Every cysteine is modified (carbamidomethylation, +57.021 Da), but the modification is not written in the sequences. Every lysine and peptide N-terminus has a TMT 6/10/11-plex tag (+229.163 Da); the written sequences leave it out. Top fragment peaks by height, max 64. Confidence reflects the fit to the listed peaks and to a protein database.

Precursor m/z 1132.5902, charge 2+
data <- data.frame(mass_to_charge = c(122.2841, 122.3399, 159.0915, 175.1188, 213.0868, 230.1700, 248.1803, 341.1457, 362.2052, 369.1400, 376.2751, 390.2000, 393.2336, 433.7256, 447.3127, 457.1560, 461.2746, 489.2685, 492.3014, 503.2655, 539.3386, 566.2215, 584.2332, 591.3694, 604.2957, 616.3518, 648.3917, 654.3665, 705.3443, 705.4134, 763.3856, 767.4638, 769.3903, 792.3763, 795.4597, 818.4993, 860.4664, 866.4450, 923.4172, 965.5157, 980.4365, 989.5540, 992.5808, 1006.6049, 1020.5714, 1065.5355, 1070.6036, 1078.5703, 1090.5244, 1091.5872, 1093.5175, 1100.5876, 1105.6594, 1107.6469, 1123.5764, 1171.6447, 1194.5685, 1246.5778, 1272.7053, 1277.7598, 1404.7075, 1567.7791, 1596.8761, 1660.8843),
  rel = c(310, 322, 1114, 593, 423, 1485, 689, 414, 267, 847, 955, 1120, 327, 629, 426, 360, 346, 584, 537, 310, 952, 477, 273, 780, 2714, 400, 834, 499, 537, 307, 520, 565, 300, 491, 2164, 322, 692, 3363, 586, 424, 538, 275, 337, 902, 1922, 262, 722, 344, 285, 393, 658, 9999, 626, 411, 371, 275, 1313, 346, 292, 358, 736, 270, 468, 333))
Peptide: CVDTSMGLTPLPGLIM[Oxidation]GTR [very high, 99%]
Modifications: oxidation on M16
Monoisotopic mass: 2263.1577 Da
Error: +3.6 ppm
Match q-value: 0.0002
Residues whose order the peaks leave open: P10-L11, P12-T18
Peak labels: 175.1188 (y1), 230.1700 (cleaved tag), 362.2052 (a1), 390.2000 (b1), 461.2746 (a2), 489.2685 (b2), 604.2957 (b3), 705.3443 (b4), 792.3763 (b5), 860.4664 (y8), 923.4172 (b6), 980.4365 (b7), 1006.6049 (y10-CH4SO), 1070.6036 (y10), 1093.5175 (b8), 1100.5876 (precursor-CH4SO^2), 1107.6469 (y11-CH4SO), 1123.5764 (precursor-H2O^2), 1171.6447 (y11), 1194.5685 (b9), 1277.7598 (y13-CH4SO), 1404.7075 (b11), 1596.8761 (y16-CH4SO), 1660.8843 (y16)

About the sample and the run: The specimen is from Oceanidesulfovibrio marinus. The sample: run type: fraction series; strain: CS1; material: cells. The digesting enzyme was trypsin. Spectra were recorded on Q Exactive Plus using HCD fragmentation.